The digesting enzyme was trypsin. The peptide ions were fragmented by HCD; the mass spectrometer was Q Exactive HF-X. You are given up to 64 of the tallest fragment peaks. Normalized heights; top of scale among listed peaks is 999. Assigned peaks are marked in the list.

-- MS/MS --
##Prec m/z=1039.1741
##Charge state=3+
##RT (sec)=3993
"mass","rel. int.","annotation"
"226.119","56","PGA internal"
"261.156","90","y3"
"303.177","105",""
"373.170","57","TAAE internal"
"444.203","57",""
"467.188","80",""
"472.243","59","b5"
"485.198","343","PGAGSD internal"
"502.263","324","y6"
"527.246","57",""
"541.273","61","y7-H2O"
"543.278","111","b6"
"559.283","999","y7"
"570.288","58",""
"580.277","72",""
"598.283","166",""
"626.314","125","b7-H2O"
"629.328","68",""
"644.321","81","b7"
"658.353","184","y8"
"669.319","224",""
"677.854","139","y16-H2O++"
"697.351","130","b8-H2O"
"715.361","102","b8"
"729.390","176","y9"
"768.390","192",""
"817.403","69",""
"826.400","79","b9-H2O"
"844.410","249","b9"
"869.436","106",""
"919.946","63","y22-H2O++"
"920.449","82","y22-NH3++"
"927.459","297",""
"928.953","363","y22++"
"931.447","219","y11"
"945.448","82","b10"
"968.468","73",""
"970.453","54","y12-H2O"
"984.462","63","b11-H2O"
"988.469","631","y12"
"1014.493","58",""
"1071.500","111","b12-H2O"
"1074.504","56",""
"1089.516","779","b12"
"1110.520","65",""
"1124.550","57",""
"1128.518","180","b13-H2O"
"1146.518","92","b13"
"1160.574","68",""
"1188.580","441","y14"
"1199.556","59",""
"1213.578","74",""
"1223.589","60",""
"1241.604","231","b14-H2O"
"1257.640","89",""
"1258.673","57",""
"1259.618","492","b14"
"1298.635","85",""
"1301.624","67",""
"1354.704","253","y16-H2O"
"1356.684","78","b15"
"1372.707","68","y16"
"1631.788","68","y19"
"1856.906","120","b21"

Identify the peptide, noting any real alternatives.
1) VTAAEATAETGSGLPGAGSDLAVTGSDAVGPGSGGK [confident, 99%]